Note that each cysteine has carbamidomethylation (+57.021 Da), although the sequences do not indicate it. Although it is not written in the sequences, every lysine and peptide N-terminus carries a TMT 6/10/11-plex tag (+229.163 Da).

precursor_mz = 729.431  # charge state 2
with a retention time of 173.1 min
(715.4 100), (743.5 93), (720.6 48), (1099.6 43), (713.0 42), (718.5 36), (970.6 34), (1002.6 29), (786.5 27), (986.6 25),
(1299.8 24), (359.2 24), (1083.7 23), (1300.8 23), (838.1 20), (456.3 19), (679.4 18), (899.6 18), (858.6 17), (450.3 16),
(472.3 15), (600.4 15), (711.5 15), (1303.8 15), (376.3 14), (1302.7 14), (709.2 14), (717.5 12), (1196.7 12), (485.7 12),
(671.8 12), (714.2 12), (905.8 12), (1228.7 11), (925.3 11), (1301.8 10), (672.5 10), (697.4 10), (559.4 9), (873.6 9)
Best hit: ELQDALALISR
Assignment confidence: confident
Mods: only the fixed ones
Formula: C61[13C]4H113N16[15N]O20
Matched intensity: 57%
Bonds covered: 9 of 10
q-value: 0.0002
Source protein: Microtubule-actin cross-linking factor 1, isoforms 1/2/3/4/5 (MACF1, Q9UPN3)
Residues: 1619-1629
Species: Homo sapiens
Precursor neutral mass: 1456.847 Da
Peaks accounted for: b1 (359.2), b2 (472.3), y5 (559.4), b3 (600.4), y6 (672.5), b4-H2O (697.4), b4 (715.4), p-H2O 2+ (720.6), y7 (743.5), b5 (786.5), y8 (858.6), b6 (899.6), b7 (970.6), y9 (986.6), b8 (1083.7), y10 (1099.6), b9 (1196.7)

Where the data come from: organism=Homo sapiens. Sample details: run type: fraction series; strain: Jurkat; material: cells; health: T-cell acute lymphoblastic leukemia cell line; time: 4 hours; tmt channels: vehicle (DMSO) x3, ALV1 1 µM, ALV2 1 µM; fraction: 9. Digestion protease: trypsin. Fragmentation by CID; spectra measured on Orbitrap Fusion Lumos. MS2 resolution: low (0.5 m/z tolerance).